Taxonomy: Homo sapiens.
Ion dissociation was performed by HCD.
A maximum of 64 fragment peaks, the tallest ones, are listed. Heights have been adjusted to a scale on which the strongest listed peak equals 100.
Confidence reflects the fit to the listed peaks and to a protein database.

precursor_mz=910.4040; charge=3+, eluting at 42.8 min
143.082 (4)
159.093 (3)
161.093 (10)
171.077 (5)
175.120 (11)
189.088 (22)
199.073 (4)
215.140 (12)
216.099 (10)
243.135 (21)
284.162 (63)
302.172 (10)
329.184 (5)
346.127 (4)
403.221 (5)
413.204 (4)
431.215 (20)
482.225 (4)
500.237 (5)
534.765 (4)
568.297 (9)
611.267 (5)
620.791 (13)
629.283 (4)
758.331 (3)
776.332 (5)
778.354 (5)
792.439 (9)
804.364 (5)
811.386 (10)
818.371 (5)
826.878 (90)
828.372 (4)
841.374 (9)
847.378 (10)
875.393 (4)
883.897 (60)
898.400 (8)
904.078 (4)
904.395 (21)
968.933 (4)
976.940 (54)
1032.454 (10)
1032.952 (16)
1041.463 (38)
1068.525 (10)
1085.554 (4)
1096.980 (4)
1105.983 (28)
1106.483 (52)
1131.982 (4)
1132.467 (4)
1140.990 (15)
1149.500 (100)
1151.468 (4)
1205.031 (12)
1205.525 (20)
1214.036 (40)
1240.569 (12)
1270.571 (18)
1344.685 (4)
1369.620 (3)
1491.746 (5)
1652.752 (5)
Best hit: STLESEEWNPWEGDEKNEQQHR with an M+1 precursor
Match confidence: 0.90
Molecular formula: C115H166N34O44 | Cleavages seen: 15 of 21 | Species: Homo sapiens | Precursor neutral mass: 2728.190 Da (M+1 peak)
Fragment ions:
mz,ion
159.09,imm W
161.09,a2
171.08,b2-H2O
175.12,y1
189.09,b2
215.14,int(TL)
243.14,int(LE)
284.16,b3-H2O
302.17,b3
346.13,int(ESE)
403.22,a4
413.20,b4-H2O
431.22,b4
500.24,b5-H2O
534.77,y8²⁺
568.30,y4
620.79,y10²⁺
629.28,b6-H2O
758.33,b7-H2O
776.33,b7
778.35,y12²⁺
811.39,y6
818.37,y13-NH3²⁺
826.88,y13²⁺
847.38,y20³⁺
875.39,y14-NH3²⁺
883.90,y14²⁺
904.40,parent-NH3³⁺
976.94,y15²⁺
1032.45,y16-H2O²⁺
1032.95,y16-NH3²⁺
1041.46,y16²⁺
1068.53,y8
1096.98,y17-H2O²⁺
1105.98,y17²⁺
1106.48,y17²⁺ iso1
1140.99,y18-NH3²⁺
1149.50,y18²⁺
1240.57,y10
1270.57,y20²⁺
1369.62,y11
1652.75,y13